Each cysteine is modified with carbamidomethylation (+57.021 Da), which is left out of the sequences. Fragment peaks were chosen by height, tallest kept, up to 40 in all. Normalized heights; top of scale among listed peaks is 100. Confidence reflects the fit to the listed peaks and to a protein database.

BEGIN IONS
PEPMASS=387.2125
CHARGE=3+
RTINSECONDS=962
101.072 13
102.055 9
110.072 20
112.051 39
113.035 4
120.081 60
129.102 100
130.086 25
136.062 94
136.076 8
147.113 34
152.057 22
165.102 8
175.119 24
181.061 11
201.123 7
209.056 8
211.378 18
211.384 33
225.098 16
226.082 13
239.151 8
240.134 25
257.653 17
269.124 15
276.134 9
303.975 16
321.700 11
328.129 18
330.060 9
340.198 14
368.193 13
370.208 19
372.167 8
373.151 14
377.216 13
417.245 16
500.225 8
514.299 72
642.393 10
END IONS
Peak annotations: y_1 +K (147.113); y_4 +GNV (417.245); y_5 +P (514.299); y_5++ (257.653); y_6 +K (642.393); y_6++ (321.700); y_1-H2O (129.102); y_1-NH3 (130.086); y_7-NH3++ (377.216); b_2-H2O (225.098); b_2-NH3 (226.082); b_3-H2O (372.167); b_3-NH3 (373.151); b_4-H2O (500.225); a_1 (101.072); internal-PGN (269.124); internal-PGNV (368.193); imm. F (120.081)
Match: QNFQKPGNVK, 0.90
Theoretical neutral mass: 1158.6146 Da
Error: +1.0 ppm
Share of listed intensity explained: 52%
Bonds covered: 4 of 9
Protein: MICOS complex subunit Mic26 (Apoo, Q9DCZ4)
Taxon: Mus musculus
Observed mass: 1158.616 Da
Order not shown by the fragments: Q1-Q4, G7-V9

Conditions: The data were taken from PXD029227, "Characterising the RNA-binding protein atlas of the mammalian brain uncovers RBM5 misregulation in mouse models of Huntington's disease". Derived from Mus musculus. Sample conditions: material: brain hemisphere dissociated cells; genotype: wild type (R6/2 littermate); treatment: not cross-linked; extract: oligo(dT) pull-down of RNA-bound peptides; method: Q Exactive HF, C18 nanoLC, DDA. For digestion, trypsin was used. Fragmentation mode: HCD.